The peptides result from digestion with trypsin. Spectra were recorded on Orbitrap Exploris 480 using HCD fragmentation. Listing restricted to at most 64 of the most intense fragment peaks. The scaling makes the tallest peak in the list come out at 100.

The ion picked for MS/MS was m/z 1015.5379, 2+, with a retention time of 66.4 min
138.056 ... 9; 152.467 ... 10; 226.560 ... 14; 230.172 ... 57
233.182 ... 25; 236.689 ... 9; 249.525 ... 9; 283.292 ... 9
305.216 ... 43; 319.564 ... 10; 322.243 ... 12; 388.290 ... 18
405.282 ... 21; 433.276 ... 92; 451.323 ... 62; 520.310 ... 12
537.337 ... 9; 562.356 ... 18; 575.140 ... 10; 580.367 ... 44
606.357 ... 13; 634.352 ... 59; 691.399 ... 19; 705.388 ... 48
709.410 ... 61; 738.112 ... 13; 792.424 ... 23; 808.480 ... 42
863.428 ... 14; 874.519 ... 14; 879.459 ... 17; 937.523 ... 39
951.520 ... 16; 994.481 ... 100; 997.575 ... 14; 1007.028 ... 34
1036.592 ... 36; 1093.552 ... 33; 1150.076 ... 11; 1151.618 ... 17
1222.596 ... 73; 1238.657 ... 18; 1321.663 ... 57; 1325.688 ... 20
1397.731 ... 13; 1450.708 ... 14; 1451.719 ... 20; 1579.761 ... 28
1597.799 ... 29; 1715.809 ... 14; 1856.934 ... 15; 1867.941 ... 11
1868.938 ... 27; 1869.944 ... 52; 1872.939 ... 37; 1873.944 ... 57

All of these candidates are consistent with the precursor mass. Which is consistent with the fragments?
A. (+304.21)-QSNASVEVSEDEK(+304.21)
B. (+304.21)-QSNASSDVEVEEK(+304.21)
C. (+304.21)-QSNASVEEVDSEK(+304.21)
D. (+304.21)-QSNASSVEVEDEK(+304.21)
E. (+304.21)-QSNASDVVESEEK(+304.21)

B, sequence (+304.21)-QSNASSDVEVEEK(+304.21).

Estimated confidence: high, 99%
Fragment assignments: [(451.32, "y1"), (580.37, "y2"), (709.41, "y3"), (808.48, "y4"), (937.52, "y5"), (1036.59, "y6"), (1151.62, "y7"), (1238.66, "y8"), (1325.69, "y9"), (1597.80, "y12"), (433.28, "b1"), (520.31, "b2"), (634.35, "b3"), (705.39, "b4"), (792.42, "b5"), (879.46, "b6"), (994.48, "b7"), (1093.55, "b8"), (1222.60, "b9"), (1321.66, "b10"), (1450.71, "b11"), (1579.76, "b12"), (562.36, "y2-H2O"), (691.40, "y3-H2O"), (405.28, "a1"), (606.36, "a3"), (1007.03, "prec-NH3²⁺"), (305.22, "cleaved tag"), (1451.72, "b11 13C")]